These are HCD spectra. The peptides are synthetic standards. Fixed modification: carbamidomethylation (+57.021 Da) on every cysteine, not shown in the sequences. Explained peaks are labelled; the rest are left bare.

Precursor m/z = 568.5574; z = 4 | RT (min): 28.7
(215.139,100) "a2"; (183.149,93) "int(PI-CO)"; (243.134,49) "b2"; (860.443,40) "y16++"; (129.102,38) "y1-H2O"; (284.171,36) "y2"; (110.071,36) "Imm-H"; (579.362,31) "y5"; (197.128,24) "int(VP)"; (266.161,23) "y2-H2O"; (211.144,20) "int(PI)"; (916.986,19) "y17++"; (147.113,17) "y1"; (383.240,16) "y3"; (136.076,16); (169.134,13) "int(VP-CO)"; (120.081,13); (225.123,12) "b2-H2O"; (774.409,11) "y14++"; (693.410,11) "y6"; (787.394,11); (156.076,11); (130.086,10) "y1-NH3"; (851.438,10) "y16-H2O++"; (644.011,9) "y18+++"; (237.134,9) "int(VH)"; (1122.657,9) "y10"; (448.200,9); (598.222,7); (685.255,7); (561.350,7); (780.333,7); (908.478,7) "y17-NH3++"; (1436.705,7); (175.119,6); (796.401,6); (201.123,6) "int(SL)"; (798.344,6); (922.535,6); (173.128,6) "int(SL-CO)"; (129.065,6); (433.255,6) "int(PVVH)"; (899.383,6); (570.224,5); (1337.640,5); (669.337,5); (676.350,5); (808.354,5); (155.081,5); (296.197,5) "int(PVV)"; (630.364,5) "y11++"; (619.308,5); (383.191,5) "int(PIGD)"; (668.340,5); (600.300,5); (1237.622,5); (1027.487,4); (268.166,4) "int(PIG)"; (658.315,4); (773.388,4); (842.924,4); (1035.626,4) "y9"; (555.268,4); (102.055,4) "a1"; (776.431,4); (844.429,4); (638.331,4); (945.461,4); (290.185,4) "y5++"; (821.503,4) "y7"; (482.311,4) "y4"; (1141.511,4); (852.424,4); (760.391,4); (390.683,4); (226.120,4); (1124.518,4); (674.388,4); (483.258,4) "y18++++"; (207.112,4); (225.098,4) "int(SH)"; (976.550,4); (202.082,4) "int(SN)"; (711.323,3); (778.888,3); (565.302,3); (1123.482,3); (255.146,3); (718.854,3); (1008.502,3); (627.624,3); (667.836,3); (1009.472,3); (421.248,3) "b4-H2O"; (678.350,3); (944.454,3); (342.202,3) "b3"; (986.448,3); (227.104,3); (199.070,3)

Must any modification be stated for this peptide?
No, none.

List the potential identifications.
#1 EIVPIGDSNSHSLTKNPVVHK	secure, 99%